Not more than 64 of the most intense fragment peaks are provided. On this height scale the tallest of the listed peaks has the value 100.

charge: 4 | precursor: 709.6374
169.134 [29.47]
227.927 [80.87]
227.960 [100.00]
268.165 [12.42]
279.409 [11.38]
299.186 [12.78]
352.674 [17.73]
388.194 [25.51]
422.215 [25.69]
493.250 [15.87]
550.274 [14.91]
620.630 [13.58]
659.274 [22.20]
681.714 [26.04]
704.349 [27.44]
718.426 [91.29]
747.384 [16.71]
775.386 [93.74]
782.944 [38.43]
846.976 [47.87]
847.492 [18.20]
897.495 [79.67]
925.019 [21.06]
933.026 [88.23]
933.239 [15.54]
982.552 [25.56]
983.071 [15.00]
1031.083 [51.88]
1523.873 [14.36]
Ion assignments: 718.43 y12(2+) | 782.94 y13(2+) | 846.98 y14(2+) | 897.50 y15(2+) | 933.03 y16(2+) | 982.55 y17(2+) | 1031.08 y18(2+) | 422.22 b4 | 493.25 b5 | 550.27 b6 | 704.35 b8 | 352.67 b8(2+) | 775.39 b9 | 388.19 b9(2+) | 268.17 internal-APV
Candidate peptides:
#1 AHNVAGPGAPVATQEPVTVQEILQRPR: 0.90
PTMs: none; Molecular formula: C123H203N39O38; Theoretical neutral mass: 2834.5151 Da; Mass error: +1.9 ppm; Share of listed intensity explained: 62%; Bond coverage: 11 of 26; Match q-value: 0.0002; Order taken from the database: A1-V4, P7-G8, P16-R27

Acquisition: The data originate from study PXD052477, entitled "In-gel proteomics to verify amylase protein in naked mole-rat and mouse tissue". Species listed for the study: Mus musculus and Heterocephalus glaber. Proteins were cut into peptides with trypsin. Run on Orbitrap Exploris 480, fragmented with HCD.